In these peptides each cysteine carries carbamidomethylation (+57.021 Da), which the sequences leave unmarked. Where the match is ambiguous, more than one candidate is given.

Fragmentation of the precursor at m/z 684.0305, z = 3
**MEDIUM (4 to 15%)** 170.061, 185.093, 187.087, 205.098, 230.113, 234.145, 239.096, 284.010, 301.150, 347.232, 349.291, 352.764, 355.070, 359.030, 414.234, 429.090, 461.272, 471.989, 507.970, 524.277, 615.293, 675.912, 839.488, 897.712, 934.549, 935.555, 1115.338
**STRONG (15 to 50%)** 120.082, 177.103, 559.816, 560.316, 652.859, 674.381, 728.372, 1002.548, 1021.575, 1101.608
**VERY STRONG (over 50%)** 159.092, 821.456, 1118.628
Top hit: GFQGTAAIWPSLFNVNLSK
Certainty: confident, 99%
Modifications: none; Elemental formula: C96H144N24O26; Theoretical neutral mass: 2049.0684 Da; Explained intensity: 80%; Observed mass: 2049.070 Da; Order not shown by the fragments: G1-F2, Q3-I8, N14-V15, S18-K19
Peak annotations:
- 234.15: y2
- 347.23: y3
- 461.27: y4
- 674.38: y6
- 821.46: y7
- 934.55: y8
- 1021.58: y9
- 1118.63: y10
- 559.82: y10++
- 652.86: y11++
- 205.10: b2
- 1101.61: y10-NH3
- 187.09: b2-H2O
- 615.29: b7-H2O
- 728.37: b8-H2O
- 177.10: a2
- 185.09: internal PS
- 230.11: internal GTA
- 301.15: internal GTAA
- 414.23: internal VNLS
- 120.08: Imm-F
- 159.09: Imm-W
- 560.32: y10++ 13C
- 935.56: y8 13C

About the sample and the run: Origin (species): Homo sapiens. MS2 fragmentation method: HCD.